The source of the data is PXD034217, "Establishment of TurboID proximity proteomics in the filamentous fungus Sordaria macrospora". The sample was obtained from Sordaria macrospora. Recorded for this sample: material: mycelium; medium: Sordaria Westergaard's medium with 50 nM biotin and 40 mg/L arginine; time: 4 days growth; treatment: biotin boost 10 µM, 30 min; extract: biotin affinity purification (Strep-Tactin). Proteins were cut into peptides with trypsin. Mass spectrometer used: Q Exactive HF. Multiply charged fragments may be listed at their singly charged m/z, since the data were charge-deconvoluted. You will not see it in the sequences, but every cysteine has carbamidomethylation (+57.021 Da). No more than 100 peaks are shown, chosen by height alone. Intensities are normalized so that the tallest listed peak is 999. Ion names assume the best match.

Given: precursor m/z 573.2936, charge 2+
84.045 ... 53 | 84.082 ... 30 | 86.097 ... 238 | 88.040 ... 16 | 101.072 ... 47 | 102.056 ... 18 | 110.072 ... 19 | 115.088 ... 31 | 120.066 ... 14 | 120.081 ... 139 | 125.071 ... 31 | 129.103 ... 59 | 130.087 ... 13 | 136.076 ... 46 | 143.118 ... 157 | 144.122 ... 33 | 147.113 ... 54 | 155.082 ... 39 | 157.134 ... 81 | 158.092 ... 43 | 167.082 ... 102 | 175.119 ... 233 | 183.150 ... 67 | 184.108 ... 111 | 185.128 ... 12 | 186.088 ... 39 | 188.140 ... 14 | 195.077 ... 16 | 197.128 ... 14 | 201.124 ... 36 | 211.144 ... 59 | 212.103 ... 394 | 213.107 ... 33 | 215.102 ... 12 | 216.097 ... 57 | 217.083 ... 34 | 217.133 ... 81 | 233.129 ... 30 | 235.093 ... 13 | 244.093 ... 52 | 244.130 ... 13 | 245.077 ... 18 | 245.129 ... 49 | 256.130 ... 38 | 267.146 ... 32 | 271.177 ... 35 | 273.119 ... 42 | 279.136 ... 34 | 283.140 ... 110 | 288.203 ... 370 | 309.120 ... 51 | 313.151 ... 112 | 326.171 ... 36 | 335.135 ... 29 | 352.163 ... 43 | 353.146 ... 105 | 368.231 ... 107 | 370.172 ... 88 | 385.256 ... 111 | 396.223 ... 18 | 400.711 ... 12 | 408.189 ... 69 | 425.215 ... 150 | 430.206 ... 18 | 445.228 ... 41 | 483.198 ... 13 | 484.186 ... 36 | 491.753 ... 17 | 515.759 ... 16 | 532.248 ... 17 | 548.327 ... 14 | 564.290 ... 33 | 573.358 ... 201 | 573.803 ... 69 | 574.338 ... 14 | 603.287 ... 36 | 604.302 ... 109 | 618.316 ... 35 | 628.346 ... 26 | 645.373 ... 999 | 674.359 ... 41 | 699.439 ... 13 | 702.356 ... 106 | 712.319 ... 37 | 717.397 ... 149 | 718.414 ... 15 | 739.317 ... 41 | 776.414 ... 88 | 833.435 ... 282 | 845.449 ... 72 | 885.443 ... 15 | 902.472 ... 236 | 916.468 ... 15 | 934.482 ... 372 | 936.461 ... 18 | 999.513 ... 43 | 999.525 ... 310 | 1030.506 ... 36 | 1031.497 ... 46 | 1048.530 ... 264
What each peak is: immonium L/I = 86.097, immonium Y = 136.076, y1-NH3 = 158.092, y1 = 175.119, int. PL-CO = 183.150, a2 = 184.108, b2-NH3 = 195.077, int. PL = 211.144, b2 = 212.103, b2 M+1 = 213.107, int. NT = 216.097, y2-NH3 = 271.177, int. NTG = 273.119, y2 = 288.203, b3 = 313.151, b4-H2O = 352.163, b4-NH3 = 353.146, y3-NH3 = 368.231, b4 = 370.172, y3 = 385.256, b5-H2O = 483.198, b5-NH3 = 484.186, y9-H2O²⁺ = 515.759, precursor-H2O²⁺ = 564.290, y5-NH3 = 628.346, y5 = 645.373, y6 = 776.414, y7 = 833.435, y8-H2O = 916.468, y8 = 934.482, y9-H2O = 1030.506, y9-NH3 = 1031.497, y9 = 1048.530
Proposed sequence: PNTGMPYPLR - 99%
Modified residues: none; Formula: C51H80N14O14S; Monoisotopic mass: 1144.5699 Da; Precursor error: +2.4 ppm; Intensity explained: 56%; Bond coverage: 8 of 9; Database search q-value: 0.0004; Protein match: Biotin carboxylase (SMACR_09567, A0A8S8ZG96); Residues: 1450-1459; Organism: Sordaria macrospora; Order not fixed by the main ion series: P6-Y7